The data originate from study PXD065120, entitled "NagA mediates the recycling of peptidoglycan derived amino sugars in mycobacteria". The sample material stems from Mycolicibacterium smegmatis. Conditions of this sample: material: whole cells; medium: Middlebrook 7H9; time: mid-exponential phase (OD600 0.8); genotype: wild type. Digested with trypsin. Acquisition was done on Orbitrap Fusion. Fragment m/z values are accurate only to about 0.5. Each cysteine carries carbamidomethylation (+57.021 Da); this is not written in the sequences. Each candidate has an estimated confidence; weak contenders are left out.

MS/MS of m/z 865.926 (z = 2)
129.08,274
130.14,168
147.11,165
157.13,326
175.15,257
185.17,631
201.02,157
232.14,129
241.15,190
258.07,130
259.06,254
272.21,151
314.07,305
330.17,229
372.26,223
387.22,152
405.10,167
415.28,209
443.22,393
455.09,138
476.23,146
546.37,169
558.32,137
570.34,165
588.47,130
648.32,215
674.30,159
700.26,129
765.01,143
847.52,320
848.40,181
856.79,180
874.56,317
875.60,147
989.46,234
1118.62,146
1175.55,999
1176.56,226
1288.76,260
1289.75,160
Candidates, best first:
  LAEELGEDAEERLEK (0.99)
Mods: none
Elemental formula: C72H119N19O30
Theoretical neutral mass: 1729.8370 Da
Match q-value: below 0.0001
Protein: Protein translocase subunit SecA 2 (secA2, A0QYG9)
Protein's organism: Mycolicibacterium smegmatis
Interpreted peaks:
  1175.55 y10+
  185.17 b2+
  443.22 b4+
  157.13 a2+
  874.56 y7+
  314.07 b3+
  129.08 y1-H2O+
  1288.76 y11+
  259.06 y2-NH3+
  989.46 y8+
  1176.56 y10+ M+1
  372.26 y3-NH3+
  415.28 a4+
  856.79 p-H2O++
  147.11 y1+
  1289.75 y11+ M+1
  674.30 y5+
  875.60 y7+ M+1
  1118.62 y9+
  765.01 y13-H2O++
  588.47 y10++
  258.07 y2-H2O+